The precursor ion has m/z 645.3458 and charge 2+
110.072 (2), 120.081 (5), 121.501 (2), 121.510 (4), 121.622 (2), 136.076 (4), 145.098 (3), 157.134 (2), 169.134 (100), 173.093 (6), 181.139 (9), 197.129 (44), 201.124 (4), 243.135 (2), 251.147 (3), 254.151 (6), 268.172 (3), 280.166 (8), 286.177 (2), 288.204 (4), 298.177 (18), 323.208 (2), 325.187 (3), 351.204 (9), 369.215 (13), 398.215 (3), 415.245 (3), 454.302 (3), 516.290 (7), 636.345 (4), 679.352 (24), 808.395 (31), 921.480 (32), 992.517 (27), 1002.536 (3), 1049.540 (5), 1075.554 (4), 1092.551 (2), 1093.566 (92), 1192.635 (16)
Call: ISPALEDFVYK[Label:13C(6)15N(2)]
Certainty: fairly high, 90%
Alternative assignments: none in contention
Mods: a heavy SILAC label on K11; Calculated monoisotopic mass: 1288.6795 Da; Error: -1.9 ppm; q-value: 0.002; Order not shown by the fragments: I1-S2, D7-K11
Labelled peaks: 120.081: Imm-F, 136.076: Imm-Y, 201.124: b2, 280.166: b3-H2O, 298.177: b3, 351.204: b4-H2O, 369.215: b4, 636.345: parent-H2O++, 679.352: y5, 808.395: y6, 921.480: y7, 992.517: y8

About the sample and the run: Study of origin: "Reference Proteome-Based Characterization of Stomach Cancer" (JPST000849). The specimen is from Homo sapiens. Experimental condition: strain: SNU-16; material: cells; health: stomach cancer; fraction: fraction 6. The enzyme used for digestion was trypsin. The spectra come from Q Exactive, and fragmentation was by HCD.